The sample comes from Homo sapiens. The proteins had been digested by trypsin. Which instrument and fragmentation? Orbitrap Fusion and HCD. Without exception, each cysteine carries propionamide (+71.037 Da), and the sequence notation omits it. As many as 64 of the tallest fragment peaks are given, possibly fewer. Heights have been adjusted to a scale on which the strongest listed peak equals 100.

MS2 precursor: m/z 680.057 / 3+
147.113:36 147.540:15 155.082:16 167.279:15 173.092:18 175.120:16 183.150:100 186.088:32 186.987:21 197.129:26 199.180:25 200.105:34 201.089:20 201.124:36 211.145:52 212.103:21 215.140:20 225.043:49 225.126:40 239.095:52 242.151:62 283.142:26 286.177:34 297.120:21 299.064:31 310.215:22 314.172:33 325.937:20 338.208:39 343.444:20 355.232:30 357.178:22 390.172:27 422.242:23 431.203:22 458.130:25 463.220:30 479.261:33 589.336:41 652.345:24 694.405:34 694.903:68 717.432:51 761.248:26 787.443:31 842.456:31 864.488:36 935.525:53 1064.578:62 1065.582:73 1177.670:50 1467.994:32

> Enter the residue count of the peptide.
It has 19 residues.

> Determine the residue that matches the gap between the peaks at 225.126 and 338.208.
The observed gap, 113.082, agrees with the residue mass of leucine or isoleucine (L/I), 113.084.

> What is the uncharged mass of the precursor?
From (m/z − 1.00728) × 3 we get 2037.149 Da.

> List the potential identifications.
[Gln->pyro-Glu]-QLLQANPILEAFGNAKTVK 0.90

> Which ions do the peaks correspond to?
147.113 [y1]; 717.432 [y7]; 864.488 [y8]; 935.525 [y9]; 1064.578 [y10]; 1177.670 [y11]; 589.336 [y11 2+]; 694.405 [y13 2+]; 225.126 [b2]; 338.208 [b3]; 842.456 [y16-NH3 2+]; 197.129 [a2]; 310.215 [a3]; 283.142 [internal ANP]; 314.172 [internal LEA]; 1065.582 [y10 M+1]

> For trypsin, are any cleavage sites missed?
The peptide has 1, after K16.

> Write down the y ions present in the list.
y1, y7, y8, y9, y10, y11 and y13.

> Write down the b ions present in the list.
b2 and b3.